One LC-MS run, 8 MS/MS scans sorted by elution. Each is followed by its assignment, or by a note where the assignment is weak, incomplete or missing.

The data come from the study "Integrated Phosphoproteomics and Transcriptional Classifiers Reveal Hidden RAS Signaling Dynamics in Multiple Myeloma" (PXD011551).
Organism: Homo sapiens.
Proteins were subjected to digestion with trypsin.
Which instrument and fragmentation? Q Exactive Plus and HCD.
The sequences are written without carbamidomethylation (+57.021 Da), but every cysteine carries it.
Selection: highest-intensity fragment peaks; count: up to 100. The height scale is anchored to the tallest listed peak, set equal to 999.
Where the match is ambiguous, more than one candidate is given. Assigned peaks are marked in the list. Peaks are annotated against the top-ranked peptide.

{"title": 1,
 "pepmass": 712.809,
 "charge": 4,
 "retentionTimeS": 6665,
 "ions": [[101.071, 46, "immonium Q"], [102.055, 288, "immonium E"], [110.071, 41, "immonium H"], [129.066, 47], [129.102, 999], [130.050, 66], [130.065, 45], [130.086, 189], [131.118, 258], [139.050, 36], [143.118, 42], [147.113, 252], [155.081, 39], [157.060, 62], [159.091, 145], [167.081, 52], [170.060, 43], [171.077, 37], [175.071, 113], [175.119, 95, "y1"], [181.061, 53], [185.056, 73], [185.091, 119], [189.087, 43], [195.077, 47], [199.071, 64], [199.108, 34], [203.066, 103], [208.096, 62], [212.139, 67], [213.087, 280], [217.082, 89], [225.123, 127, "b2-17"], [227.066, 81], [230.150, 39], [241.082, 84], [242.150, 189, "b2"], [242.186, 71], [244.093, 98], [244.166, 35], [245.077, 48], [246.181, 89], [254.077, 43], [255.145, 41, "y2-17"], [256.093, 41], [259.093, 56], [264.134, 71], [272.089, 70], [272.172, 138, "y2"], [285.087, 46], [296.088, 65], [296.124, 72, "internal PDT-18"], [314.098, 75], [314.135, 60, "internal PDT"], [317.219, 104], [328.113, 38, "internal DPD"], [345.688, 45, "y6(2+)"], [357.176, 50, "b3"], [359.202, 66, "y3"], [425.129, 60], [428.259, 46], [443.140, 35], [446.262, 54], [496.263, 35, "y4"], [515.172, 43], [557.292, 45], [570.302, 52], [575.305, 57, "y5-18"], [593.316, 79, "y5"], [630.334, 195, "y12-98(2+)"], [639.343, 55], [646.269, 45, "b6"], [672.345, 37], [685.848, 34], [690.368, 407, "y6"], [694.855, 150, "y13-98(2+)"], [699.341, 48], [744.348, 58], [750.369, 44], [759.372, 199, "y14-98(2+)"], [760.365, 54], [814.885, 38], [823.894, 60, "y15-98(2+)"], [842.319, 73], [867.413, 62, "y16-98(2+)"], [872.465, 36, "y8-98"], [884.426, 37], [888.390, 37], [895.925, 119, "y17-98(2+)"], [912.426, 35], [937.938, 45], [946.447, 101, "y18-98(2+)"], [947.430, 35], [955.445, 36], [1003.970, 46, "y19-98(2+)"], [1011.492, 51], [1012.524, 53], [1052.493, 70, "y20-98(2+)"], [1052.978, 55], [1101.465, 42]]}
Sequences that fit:
1. LQDSSDPDTGSEEEGSSRLS[+79.9663]PPHSPR selected as M+1 (favoured, 65%)
2. LQDSSDPDTGSEEEGS[+79.9663]SRLSPPHSPR selected as M+1 (outside chance, 15%)
3. LQDSSDPDTGSEEEGSS[+79.9663]RLSPPHSPR selected as M+1 (outside chance, 15%)
Positional isomers that this scan does not fully resolve.

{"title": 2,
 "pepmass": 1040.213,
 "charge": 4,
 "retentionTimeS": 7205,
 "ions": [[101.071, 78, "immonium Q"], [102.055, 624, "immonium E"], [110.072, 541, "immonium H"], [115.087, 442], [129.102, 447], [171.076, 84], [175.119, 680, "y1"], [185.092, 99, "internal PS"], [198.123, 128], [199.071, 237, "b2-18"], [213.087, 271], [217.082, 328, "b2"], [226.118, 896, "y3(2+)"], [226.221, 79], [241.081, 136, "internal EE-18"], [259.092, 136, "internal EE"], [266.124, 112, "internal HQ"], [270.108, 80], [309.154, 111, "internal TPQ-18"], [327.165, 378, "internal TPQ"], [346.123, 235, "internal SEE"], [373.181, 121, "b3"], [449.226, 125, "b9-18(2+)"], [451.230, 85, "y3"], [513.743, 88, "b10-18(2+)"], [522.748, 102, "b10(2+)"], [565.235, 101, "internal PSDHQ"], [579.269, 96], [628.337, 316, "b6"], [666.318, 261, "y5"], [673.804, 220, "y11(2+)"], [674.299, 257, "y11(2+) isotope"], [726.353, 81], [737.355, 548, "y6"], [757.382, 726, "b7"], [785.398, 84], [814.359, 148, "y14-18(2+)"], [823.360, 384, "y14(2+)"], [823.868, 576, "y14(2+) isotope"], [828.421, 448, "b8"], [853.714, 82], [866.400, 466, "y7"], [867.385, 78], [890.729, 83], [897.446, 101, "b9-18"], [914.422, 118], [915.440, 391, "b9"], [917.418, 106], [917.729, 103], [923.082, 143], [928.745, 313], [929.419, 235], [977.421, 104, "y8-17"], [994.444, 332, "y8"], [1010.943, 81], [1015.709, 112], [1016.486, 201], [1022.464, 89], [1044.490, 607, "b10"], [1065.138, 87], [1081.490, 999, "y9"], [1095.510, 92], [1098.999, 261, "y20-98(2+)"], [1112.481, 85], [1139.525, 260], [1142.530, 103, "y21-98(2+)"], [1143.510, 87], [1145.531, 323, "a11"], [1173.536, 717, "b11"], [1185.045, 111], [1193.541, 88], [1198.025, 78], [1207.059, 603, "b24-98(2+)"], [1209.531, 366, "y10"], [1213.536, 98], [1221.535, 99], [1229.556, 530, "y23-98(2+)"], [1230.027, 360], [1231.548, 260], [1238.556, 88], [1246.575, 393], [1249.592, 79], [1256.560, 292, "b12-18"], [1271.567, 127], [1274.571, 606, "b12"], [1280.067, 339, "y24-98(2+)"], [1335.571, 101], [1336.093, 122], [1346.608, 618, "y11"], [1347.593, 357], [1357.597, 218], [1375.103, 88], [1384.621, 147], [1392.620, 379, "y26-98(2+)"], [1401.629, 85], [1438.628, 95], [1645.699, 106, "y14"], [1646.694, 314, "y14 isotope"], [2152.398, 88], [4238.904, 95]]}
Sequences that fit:
1. TDRVGVEASEETPQTSSSS[+79.9663]ARPGTPSDHQSQEASQFER selected as M+2 (uncertain, 50%)
2. TDRVGVEASEETPQTSSSSARPGT[+79.9663]PSDHQSQEASQFER selected as M+2 (outside chance, 35%)
3. TDRVGVEASEETPQTSSS[+79.9663]SARPGTPSDHQSQEASQFER selected as M+2 (outside chance, 5%)
Positional isomers that this scan does not fully resolve.

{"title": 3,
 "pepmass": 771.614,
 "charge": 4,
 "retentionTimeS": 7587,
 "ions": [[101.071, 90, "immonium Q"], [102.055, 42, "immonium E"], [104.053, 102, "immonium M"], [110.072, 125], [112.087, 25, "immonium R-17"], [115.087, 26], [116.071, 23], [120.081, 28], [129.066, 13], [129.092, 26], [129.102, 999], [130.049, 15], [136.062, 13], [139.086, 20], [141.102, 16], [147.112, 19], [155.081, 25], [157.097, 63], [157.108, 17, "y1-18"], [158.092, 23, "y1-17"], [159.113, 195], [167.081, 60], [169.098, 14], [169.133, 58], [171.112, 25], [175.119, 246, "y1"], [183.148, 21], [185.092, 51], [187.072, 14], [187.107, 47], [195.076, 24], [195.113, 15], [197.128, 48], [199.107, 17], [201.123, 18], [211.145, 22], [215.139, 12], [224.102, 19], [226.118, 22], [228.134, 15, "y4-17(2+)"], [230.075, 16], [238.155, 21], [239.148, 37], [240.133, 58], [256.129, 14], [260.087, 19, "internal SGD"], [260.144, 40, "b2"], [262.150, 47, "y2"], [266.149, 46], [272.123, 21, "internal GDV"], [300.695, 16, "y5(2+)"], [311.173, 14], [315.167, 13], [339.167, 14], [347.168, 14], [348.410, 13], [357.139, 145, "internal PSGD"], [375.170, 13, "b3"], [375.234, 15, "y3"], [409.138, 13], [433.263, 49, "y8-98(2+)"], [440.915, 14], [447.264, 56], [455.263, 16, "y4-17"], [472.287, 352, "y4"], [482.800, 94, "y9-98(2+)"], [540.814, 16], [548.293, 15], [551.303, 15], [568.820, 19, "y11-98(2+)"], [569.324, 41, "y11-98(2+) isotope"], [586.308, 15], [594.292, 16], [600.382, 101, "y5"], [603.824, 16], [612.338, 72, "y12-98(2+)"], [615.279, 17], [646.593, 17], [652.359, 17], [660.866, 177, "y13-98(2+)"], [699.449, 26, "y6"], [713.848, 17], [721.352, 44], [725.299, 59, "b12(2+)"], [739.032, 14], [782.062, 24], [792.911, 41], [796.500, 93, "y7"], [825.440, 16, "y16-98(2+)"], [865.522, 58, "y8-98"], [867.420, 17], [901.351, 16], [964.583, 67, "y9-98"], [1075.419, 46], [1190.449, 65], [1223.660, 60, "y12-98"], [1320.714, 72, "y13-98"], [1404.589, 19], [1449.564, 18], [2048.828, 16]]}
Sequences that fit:
1. MKDNEEREQSSDLTPSGDVS[+79.9663]PVKPLSR selected as M+2 (secure, 99%)
Molecular formula: C123H206N37O51PS; Backbone bonds with an ion: 10 of 26

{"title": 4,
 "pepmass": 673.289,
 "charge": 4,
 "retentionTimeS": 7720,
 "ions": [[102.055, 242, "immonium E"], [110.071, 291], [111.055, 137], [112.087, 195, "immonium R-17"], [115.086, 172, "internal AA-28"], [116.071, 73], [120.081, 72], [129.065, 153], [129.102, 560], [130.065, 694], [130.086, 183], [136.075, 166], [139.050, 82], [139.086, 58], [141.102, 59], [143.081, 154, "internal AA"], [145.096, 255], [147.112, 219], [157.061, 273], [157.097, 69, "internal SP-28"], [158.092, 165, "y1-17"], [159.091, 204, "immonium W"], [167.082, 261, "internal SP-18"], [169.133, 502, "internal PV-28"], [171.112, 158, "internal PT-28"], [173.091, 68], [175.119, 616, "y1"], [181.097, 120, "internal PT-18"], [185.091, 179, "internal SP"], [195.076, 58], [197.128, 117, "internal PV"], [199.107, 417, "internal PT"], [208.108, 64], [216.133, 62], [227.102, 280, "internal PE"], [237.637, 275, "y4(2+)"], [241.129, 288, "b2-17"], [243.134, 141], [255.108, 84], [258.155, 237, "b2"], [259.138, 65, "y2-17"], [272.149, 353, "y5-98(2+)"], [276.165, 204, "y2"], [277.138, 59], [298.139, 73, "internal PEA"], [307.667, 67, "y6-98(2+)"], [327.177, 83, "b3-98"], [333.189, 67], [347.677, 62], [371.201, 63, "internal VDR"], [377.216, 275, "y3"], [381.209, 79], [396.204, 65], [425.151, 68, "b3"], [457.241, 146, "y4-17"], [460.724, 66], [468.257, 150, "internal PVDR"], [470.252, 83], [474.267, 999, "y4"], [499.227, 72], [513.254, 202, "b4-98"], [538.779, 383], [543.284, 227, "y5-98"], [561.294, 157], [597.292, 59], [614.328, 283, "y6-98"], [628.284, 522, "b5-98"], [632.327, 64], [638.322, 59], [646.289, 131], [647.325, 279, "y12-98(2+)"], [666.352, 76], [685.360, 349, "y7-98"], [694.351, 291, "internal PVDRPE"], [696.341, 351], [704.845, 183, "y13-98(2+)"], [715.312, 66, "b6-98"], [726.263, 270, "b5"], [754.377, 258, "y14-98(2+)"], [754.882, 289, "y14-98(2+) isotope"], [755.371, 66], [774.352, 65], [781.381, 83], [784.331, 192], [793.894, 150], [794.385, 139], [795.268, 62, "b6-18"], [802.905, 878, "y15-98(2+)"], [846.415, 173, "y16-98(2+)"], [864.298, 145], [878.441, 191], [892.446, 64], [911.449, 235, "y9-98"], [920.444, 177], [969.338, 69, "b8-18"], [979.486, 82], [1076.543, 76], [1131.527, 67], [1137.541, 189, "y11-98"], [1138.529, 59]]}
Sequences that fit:
1. TRS[+79.9663]WDSSSPVDRPEPEAAS[+79.9663]PTTR selected as M+1 (secure, 98%)
Molecular formula: C105H167N33O46P2; Backbone bonds with an ion: 7 of 22

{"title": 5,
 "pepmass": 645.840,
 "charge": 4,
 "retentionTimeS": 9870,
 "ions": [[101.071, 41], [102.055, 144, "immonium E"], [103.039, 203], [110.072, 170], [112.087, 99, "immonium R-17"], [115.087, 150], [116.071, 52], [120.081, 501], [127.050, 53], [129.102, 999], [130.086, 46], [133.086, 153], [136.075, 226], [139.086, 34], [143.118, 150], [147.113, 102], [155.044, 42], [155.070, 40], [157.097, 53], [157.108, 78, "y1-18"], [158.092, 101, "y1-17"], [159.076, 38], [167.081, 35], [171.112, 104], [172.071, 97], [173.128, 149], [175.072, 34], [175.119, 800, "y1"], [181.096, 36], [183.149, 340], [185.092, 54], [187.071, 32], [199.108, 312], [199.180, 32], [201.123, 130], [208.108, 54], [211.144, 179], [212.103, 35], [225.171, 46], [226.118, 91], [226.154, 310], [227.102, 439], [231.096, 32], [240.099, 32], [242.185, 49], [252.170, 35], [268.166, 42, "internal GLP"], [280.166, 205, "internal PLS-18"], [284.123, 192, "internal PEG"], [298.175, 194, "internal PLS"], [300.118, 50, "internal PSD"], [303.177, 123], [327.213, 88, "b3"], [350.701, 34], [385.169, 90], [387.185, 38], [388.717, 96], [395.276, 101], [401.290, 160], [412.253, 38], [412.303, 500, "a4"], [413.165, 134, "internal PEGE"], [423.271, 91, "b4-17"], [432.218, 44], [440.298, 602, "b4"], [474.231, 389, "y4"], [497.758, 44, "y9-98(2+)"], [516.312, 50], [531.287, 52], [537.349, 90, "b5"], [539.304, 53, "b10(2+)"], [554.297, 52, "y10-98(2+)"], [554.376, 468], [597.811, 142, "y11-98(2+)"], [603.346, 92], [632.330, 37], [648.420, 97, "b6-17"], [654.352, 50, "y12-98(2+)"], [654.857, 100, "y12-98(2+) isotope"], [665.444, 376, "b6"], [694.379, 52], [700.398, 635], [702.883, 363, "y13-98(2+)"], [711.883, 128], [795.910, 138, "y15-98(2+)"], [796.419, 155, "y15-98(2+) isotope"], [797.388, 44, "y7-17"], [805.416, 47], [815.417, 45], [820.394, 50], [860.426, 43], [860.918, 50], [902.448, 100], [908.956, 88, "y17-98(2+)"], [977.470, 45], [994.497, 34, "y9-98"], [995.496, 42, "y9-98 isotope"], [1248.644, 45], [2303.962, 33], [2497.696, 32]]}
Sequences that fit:
1. RLGLPKPEGEPLSLPT[+79.9663]PRSPSDR selected as M+1 (favoured, 65%)
2. RLGLPKPEGEPLSLPTPRS[+79.9663]PSDR selected as M+1 (outside chance, 30%)
Positional isomers that this scan does not fully resolve.

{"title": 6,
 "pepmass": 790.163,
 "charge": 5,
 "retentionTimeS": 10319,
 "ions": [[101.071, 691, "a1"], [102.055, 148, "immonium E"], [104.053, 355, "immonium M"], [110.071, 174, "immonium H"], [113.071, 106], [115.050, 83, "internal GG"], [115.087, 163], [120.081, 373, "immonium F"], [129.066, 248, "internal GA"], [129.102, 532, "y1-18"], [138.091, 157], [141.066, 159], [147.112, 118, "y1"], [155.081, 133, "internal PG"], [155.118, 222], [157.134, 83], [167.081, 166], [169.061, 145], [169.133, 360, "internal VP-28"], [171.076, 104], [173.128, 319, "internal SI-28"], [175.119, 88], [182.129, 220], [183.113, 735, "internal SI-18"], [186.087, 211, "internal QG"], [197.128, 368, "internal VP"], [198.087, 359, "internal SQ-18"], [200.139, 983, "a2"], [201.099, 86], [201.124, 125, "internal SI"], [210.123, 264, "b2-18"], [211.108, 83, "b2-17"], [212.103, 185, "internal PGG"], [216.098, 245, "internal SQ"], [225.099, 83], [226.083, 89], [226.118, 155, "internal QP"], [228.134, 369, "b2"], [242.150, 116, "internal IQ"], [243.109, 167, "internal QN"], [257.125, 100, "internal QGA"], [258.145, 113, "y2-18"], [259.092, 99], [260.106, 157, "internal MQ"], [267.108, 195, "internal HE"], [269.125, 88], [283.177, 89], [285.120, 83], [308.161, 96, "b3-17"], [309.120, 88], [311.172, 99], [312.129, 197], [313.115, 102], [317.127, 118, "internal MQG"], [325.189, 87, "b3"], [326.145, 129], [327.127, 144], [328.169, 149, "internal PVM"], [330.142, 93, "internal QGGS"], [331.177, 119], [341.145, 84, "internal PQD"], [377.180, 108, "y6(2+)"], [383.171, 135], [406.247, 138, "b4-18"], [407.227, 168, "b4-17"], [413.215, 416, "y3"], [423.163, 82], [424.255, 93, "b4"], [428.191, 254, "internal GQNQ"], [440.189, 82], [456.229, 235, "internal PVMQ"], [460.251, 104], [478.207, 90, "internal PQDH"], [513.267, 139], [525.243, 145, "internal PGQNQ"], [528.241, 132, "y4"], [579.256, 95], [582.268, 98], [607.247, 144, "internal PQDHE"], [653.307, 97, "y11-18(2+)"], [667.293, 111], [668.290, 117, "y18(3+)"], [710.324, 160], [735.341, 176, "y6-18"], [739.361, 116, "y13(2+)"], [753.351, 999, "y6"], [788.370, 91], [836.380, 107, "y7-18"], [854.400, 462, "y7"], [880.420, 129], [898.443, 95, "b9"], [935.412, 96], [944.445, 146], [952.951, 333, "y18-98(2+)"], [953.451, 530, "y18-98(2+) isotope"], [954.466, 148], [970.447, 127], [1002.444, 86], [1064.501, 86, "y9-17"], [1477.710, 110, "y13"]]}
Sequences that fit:
1. QVPVMQGTGMQGASIQGGSQPGGFS[+79.9663]PGQNQVTPQDHEK selected as M+2 (favoured, 75%)
2. QVPVMQGTGMQGAS[+79.9663]IQGGSQPGGFSPGQNQVTPQDHEK selected as M+2 (outside chance, 5%)
3. QVPVMQGTGMQGASIQGGS[+79.9663]QPGGFSPGQNQVTPQDHEK selected as M+2 (outside chance, 5%)
Positional isomers that this scan does not fully resolve.

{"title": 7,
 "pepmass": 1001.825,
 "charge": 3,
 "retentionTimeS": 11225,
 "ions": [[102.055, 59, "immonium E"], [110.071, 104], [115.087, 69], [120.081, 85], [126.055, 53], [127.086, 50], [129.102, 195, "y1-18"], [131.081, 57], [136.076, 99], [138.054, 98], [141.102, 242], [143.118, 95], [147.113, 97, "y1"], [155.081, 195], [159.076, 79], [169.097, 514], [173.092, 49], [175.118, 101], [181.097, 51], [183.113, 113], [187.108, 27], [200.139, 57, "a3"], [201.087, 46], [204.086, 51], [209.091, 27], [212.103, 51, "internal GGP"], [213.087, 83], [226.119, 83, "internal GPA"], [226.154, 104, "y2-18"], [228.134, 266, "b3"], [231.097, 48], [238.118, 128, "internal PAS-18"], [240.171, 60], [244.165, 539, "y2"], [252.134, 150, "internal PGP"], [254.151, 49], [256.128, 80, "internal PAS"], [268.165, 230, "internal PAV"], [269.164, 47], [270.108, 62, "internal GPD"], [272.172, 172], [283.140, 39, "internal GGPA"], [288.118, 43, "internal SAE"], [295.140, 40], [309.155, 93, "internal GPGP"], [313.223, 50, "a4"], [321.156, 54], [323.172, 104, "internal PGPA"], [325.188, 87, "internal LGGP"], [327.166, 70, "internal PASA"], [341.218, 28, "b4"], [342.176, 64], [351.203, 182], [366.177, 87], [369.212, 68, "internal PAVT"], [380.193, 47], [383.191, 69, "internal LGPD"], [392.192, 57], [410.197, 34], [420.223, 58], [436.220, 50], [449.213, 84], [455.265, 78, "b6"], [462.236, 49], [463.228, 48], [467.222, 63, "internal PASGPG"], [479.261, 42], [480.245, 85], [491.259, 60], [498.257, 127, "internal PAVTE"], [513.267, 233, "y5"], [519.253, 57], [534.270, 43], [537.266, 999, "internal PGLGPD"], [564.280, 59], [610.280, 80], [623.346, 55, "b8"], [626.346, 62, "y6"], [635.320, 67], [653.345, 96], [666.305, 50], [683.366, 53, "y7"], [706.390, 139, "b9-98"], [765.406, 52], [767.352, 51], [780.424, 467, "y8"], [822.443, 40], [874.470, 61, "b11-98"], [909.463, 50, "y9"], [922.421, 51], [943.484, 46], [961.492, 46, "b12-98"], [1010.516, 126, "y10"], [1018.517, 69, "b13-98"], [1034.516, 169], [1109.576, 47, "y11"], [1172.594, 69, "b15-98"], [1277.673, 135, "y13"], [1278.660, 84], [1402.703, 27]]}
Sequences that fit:
1. AGVLGGPAT[+79.9663]PASGPGPASAEPAVTEPGLGPDPK selected as M+1 (favoured, 75%)
2. AGVLGGPATPAS[+79.9663]GPGPASAEPAVTEPGLGPDPK selected as M+1 (outside chance, 15%)
3. AGVLGGPATPASGPGPAS[+79.9663]AEPAVTEPGLGPDPK selected as M+1 (outside chance, 10%)
Positional isomers that this scan does not fully resolve.

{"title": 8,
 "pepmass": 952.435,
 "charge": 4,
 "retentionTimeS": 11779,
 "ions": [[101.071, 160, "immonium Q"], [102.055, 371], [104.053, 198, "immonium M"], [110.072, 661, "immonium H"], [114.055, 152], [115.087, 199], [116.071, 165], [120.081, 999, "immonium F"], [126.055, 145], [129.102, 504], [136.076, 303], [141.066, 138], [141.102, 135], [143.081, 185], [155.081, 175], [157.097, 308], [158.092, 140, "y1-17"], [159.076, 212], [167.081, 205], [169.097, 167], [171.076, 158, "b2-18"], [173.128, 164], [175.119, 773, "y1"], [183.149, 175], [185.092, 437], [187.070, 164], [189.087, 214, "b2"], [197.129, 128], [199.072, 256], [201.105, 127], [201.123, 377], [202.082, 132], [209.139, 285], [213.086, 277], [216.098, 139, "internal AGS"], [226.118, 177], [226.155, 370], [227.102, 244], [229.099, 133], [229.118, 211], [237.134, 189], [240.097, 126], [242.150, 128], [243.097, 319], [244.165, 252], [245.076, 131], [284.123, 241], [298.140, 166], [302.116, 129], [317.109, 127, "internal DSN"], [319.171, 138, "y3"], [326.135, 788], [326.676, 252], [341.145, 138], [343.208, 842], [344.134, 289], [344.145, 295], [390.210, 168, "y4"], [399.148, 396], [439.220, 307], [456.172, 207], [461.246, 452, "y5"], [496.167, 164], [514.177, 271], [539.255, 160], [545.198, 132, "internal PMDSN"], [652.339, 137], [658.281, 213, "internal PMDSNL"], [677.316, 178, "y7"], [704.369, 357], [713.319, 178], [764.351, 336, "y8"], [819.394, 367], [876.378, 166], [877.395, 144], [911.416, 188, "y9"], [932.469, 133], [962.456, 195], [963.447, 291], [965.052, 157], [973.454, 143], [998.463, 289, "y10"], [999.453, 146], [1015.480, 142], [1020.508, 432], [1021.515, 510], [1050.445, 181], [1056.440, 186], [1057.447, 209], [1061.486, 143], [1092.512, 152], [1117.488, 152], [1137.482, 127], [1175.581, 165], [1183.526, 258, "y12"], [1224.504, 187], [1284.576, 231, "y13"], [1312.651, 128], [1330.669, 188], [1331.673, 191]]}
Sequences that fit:
1. STST[+79.9663]PNVHM[+15.9949]VSTTAPMDSNLIQLTGQSFSTDAAGSR selected as M+1 (uncertain, 45%)
2. STS[+79.9663]TPNVHM[+15.9949]VSTTAPMDSNLIQLTGQSFSTDAAGSR selected as M+1 (outside chance, 15%)
3. STSTPNVHM[+15.9949]VS[+79.9663]TTAPMDSNLIQLTGQSFSTDAAGSR selected as M+1 (outside chance, 15%)
Positional isomers that this scan does not fully resolve.